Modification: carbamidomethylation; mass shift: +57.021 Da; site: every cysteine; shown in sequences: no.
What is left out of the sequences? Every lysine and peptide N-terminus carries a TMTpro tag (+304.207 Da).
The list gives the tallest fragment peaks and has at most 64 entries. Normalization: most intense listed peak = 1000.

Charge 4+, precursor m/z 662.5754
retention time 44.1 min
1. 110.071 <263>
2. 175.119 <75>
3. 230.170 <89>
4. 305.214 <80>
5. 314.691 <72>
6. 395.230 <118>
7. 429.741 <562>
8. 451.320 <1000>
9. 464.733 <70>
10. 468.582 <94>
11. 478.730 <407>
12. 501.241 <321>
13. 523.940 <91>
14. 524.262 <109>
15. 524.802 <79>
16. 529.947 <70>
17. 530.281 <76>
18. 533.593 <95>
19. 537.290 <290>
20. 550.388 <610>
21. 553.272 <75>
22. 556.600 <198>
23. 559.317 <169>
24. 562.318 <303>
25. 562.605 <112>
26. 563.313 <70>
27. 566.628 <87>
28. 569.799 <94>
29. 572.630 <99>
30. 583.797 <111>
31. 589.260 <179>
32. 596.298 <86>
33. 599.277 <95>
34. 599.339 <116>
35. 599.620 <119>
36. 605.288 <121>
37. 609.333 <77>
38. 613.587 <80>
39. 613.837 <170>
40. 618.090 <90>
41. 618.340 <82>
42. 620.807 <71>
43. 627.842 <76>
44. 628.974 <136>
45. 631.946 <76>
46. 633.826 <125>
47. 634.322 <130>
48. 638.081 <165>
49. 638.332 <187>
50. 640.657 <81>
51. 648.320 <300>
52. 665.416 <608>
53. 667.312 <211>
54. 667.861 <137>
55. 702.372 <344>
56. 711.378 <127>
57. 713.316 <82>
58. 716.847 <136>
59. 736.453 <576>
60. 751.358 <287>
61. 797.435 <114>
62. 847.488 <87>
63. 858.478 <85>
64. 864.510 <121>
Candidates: {"AGEARS[Phospho]PLEHS[Phospho]PSQADVK": 0.80, "AGEARS[Phospho]PLEHSPS[Phospho]QADVK": 0.15}
Protein match: Voltage-gated delayed rectifier potassium channel KCNH5 (Kcnh5, Q920E3) | Protein positions: 878-895 | Organism: Mus musculus | Measured neutral mass: 2646.272 Da
Interpreted peaks for the leading candidate:
110.071 → H immonium
305.214 → whole tag
395.230 → b5++
429.741 → b6-H3PO4++
451.320 → y1
478.730 → b6++
524.802 → y7++
550.388 → y2
559.317 → y8-H3PO4++
562.318 → b3
583.797 → b8++
627.842 → y9-H3PO4++
638.081 → precursor-H3PO4++++
638.332 → precursor-H3PO4++++ iso1
648.320 → b9++
665.416 → y3
667.861 → b10-H3PO4++
716.847 → b10++
736.453 → y4
751.358 → b11-H3PO4++
797.435 → y12-H3PO4++
847.488 → y5-NH3
858.478 → b6-H3PO4
864.510 → y5

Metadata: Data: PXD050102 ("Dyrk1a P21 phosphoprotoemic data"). organism=Mus musculus. Experimental condition: material: whole brain; time: postnatal day 21; extract: phosphopeptide immunoaffinity enrichment. Proteins were proteolysed with trypsin. The measurements used Orbitrap Fusion as the mass spectrometer and HCD for fragmentation.